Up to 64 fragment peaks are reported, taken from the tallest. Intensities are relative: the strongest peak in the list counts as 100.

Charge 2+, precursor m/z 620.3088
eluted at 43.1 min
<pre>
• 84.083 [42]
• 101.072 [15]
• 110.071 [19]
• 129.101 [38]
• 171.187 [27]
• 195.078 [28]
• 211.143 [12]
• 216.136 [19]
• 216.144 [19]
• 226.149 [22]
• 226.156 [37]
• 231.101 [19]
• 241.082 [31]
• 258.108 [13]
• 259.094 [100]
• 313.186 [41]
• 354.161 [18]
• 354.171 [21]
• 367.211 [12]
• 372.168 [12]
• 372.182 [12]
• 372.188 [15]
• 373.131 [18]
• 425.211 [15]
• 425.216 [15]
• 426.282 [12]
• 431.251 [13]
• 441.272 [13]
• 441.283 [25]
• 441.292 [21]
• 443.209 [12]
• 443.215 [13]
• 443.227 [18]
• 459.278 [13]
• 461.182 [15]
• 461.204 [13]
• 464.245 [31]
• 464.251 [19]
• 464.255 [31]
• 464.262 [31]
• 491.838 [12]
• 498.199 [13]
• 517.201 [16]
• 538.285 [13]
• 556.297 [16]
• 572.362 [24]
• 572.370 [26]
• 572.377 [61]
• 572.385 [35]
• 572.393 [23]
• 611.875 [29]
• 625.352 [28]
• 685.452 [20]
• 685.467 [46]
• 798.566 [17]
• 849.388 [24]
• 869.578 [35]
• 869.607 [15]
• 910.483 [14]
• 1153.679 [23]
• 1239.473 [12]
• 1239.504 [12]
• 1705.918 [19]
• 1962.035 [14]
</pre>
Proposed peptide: EEAGEFLPKGY [85%]
Mods: none; Molecular formula: C57H82N12O19; Monoisotopic mass: 1238.5819 Da; Protein's organism: Homo sapiens; Residues whose order the peaks leave open: G4-L7, P8-Y11
Explained peaks: 231.101 = a2, 241.082 = b2-H2O, 259.094 = b2, 464.251 = y4, 910.483 = y8
Another precursor seems to contribute: EEIAIIPSKKL/2 at m/z 620.88, with 443.215 = b4, 556.297 = b5, 572.377 = y5, 869.578 = y8

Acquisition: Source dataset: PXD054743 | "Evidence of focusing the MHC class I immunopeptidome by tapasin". The sample comes from Homo sapiens. The sample: strain: LCL 721.220; material: B-lymphoblast cell line; genotype: HLA-B*44:02 with tapasin; extract: MHC class I immunoaffinity purified peptides, acid eluted; fraction: 7. The experiment did not involve protease digestion of the sample. The measurements were made on TripleTOF 5600.